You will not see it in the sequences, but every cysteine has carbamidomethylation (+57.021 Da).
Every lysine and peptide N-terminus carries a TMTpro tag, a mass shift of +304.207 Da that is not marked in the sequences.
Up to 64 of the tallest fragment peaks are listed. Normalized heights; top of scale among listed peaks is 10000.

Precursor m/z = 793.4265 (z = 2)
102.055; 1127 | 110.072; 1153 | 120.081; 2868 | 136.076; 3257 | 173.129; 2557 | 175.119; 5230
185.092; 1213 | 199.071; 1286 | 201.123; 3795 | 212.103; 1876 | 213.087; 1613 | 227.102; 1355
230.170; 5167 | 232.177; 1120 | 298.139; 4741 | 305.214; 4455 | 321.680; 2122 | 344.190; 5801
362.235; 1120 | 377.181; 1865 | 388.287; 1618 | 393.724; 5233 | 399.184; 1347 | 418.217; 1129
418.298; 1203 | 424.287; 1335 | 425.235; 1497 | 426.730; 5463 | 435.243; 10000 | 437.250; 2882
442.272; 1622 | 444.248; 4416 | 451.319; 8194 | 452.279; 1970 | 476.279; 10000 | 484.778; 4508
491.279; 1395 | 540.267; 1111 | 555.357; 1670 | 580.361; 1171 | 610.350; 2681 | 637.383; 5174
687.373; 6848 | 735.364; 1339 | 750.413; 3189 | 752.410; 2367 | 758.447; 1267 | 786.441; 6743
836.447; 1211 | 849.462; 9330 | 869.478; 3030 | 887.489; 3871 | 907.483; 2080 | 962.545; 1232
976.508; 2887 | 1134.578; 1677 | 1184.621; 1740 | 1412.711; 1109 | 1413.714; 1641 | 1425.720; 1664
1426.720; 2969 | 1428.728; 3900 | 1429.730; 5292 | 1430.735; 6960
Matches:
- FGTPEALEYVR (strong, 90%)
Modifications: only the fixed ones
Chemical formula: C67[13C]7H113N15[15N]2O21
Calculated mass: 1584.8472 Da
Share of listed intensity explained: 18%
Observed mass: 1584.838 Da
Order not shown by the fragments: G2-T3, P4-E5, L7-E8, Y9-V10
Identified fragments:
* 175.119 = y1
* 305.214 = whole tag
* 136.076 = Y immonium
* 750.413 = y6
* 976.508 = y8
* 437.250 = y3
* 120.081 = F immonium
* 610.350 = b3
* 907.483 = b6
* 452.279 = b1
* 1134.578 = y10
* 424.287 = a1
* 836.447 = b5
* 102.055 = E immonium

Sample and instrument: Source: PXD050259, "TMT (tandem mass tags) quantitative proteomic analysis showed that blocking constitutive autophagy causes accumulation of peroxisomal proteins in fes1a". Species of origin: Arabidopsis thaliana. Sample details: material: seedlings; medium: MS solid medium. Digestion enzyme: trypsin. Mass spectrometer Q Exactive HF, fragmentation HCD.